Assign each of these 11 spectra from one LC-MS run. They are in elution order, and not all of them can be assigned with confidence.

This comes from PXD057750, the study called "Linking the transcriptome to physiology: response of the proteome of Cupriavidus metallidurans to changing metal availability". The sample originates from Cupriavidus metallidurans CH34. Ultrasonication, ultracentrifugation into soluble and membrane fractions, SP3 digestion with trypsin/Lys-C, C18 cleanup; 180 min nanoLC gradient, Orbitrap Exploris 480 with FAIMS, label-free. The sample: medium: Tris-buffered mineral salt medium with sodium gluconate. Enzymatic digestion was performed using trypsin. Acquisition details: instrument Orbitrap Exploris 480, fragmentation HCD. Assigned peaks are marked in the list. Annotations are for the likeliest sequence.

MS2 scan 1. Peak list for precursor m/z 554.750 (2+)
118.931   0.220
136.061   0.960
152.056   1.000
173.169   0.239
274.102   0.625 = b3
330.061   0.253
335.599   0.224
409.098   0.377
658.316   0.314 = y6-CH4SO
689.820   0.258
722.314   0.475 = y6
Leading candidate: TGDIGVM[Oxidation]DER [low]

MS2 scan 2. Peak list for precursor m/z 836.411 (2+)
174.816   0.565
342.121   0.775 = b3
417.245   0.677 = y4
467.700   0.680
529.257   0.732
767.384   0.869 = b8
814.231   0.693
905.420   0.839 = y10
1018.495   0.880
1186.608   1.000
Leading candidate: M[Oxidation]GHAGALISGGADTAQAK [low]

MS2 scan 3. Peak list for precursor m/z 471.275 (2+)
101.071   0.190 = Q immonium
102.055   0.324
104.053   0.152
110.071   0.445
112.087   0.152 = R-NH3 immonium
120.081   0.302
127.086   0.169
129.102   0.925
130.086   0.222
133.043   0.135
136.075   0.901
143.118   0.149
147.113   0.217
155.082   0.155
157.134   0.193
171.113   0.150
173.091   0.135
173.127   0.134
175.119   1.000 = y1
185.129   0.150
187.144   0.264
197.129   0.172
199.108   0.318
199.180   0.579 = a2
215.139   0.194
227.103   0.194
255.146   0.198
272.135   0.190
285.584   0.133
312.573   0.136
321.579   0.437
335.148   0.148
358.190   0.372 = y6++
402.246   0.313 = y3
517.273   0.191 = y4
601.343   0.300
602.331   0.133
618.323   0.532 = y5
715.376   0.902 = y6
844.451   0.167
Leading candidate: ILPTDQVR [high]
Molecular formula: C41H72N12O13 | Share of listed intensity explained: 35% | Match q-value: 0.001 | Order not shown by the fragments: Q6-V7

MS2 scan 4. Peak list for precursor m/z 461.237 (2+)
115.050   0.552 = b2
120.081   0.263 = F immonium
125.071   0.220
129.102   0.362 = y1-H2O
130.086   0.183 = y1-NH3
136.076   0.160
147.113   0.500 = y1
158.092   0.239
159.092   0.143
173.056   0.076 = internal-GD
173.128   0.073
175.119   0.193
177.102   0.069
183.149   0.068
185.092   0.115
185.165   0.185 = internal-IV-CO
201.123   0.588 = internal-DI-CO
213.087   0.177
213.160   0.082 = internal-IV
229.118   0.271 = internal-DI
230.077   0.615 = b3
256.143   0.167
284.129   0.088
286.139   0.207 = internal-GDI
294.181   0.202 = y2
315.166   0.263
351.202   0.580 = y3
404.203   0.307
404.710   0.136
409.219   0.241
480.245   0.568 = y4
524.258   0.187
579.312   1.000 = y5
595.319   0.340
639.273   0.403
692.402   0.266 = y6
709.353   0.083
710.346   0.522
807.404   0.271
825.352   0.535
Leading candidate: GGDIVEGFK [high]
Molecular formula: C41H64N10O14 | Share of listed intensity explained: 57% | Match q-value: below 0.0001 | Order not shown by the fragments: none

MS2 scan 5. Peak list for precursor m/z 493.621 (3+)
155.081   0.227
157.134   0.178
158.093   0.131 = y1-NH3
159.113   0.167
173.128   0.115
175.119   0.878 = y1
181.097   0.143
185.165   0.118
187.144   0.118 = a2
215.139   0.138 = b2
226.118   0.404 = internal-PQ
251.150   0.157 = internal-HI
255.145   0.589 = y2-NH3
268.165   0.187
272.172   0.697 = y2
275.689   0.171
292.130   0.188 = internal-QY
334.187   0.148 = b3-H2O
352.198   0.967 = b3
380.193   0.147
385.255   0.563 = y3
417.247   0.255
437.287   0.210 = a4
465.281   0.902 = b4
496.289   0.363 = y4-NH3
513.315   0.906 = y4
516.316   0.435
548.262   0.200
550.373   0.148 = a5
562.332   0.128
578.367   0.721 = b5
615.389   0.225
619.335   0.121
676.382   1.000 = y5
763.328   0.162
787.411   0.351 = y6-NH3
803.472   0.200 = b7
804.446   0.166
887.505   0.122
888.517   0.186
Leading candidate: LTHILPQYQLPR [high]
Molecular formula: C69H111N19O17 | Share of listed intensity explained: 74% | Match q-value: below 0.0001 | Order not shown by the fragments: L1-T2, P6-Q7

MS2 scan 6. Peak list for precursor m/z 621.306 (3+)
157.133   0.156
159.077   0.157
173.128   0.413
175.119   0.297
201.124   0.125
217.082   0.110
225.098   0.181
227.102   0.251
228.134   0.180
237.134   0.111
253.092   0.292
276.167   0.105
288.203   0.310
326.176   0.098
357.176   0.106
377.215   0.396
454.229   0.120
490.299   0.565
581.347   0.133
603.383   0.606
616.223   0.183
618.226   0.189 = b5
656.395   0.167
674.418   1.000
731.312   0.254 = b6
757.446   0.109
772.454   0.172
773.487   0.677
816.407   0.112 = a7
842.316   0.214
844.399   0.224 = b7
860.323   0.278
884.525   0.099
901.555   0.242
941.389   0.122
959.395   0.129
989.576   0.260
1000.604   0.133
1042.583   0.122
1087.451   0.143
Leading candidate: RGC[Carbamidomethyl]DELLVESEWLQK [low]

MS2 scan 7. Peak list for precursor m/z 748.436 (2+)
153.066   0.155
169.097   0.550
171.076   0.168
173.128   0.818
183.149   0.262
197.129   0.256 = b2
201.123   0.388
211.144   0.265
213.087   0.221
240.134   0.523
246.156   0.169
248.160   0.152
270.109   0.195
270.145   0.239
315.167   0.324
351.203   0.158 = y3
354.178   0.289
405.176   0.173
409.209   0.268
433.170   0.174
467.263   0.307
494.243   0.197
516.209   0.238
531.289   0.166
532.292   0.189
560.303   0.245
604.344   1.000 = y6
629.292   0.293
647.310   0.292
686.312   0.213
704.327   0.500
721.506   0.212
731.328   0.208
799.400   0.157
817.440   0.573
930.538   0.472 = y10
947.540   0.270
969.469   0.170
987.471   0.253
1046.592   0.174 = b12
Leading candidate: VPAANIIGGVPGVGFK [fairly high]
Molecular formula: C70H114N18O18 | Share of listed intensity explained: 17% | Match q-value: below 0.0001 | Order not shown by the fragments: V1-P2, A3-I6, I7-V10, P11-G12, G14-K16

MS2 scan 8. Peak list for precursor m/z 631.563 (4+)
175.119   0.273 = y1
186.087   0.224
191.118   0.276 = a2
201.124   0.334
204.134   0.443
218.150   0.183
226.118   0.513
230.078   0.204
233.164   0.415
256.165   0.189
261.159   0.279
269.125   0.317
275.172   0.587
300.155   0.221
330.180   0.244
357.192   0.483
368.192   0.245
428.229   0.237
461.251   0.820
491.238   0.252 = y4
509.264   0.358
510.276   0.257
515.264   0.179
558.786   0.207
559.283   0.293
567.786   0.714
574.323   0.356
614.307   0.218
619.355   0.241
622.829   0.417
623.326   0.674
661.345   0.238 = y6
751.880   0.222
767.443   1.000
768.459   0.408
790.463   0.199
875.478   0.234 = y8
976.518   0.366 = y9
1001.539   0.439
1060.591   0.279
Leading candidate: FASGAMSLGSISTEAHTTLAVAMNR [low]

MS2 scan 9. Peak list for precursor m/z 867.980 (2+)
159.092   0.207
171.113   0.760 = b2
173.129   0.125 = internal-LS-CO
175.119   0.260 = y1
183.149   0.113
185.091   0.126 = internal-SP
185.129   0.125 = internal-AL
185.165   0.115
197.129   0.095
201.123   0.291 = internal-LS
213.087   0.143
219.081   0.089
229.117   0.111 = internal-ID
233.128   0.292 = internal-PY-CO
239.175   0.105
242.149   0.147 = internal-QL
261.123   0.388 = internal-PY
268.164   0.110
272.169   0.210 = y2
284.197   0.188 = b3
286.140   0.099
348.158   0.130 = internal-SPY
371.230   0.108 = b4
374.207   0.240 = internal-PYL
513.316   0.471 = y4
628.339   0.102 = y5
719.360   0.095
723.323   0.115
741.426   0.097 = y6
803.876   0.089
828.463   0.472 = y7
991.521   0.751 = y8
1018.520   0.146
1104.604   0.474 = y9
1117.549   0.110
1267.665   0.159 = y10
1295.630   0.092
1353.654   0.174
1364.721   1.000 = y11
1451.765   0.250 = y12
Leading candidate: VALSPYLYSIDQLPR [fairly high]
Molecular formula: C81H127N19O23 | Share of listed intensity explained: 79% | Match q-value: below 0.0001 | Order not shown by the fragments: V1-A2, Q12-L13

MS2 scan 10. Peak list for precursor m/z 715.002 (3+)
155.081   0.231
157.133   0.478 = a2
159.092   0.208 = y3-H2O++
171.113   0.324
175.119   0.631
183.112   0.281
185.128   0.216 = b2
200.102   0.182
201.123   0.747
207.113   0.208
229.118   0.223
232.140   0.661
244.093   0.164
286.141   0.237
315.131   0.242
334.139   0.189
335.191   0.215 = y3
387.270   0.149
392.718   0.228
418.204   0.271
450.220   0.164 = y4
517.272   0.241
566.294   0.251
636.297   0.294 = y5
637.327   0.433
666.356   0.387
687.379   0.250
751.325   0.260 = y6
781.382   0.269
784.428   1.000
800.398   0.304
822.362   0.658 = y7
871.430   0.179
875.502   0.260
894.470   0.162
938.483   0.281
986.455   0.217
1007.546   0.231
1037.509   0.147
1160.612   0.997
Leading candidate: ALGFEFVASEGNVADWDSTK [fairly high]
Molecular formula: C96H139N23O33 | Share of listed intensity explained: 19% | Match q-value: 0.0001 | Order not shown by the fragments: A1-L2, G3-V13, S18-K20

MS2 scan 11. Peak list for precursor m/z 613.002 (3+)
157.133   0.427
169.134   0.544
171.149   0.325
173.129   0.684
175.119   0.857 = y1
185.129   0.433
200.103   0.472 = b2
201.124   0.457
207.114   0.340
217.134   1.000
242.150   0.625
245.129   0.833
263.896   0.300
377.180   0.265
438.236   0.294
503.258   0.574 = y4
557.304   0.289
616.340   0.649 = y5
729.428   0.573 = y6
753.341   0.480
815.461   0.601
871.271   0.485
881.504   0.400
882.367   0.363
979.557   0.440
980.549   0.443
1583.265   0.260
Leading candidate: AQVIESFFSVLIAQER [fairly high]
Molecular formula: C84H133N21O25 | Share of listed intensity explained: 23% | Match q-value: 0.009 | Order not shown by the fragments: A1-Q2, V3-V10, A13-E15